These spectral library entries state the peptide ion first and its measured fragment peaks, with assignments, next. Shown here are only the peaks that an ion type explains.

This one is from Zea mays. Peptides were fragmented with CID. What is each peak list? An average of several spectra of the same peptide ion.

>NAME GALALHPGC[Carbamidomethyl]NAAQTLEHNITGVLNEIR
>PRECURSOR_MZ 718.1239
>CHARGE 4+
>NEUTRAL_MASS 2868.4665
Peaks
288.200:23 = y2
313.183:30 = b4
487.724:23 = b10-NH3++
531.285:52 = y4
563.325:32 = b6
644.360:55 = y5
690.669:26 = b20+++
769.710:35 = y21+++
800.462:52 = y7
804.936:60 = y14++
860.467:41 = y15-NH3++
861.434:45 = b25+++
868.955:76 = y15++
876.769:100 = y24+++
877.443:69 = b9
904.478:26 = y16++
914.476:40 = y25+++
928.444:23 = b18++
1062.487:38 = b11
1133.533:52 = b12
1154.084:42 = y21++
Certainty: 0.99

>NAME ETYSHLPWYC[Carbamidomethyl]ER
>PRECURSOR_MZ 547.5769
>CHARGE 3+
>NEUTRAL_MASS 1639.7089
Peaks
284.133:8 = PW internal
455.688:18 = y6++
464.177:21 = y3
489.203:8 = TYSH internal
504.553:7 = y11+++
572.235:19 = y8-NH3++
600.234:25 = b5-H2O
601.229:14 = b5-H2O isotope
618.247:12 = b5
624.270:10 = y9++
627.245:100 = y4
705.804:12 = y10++
706.315:12 = y10++ isotope
713.314:48 = b6-H2O
756.334:7 = y11++
813.329:35 = y5
910.377:32 = y6
996.458:7 = b8-H2O
1023.463:18 = y7
Certainty: 0.99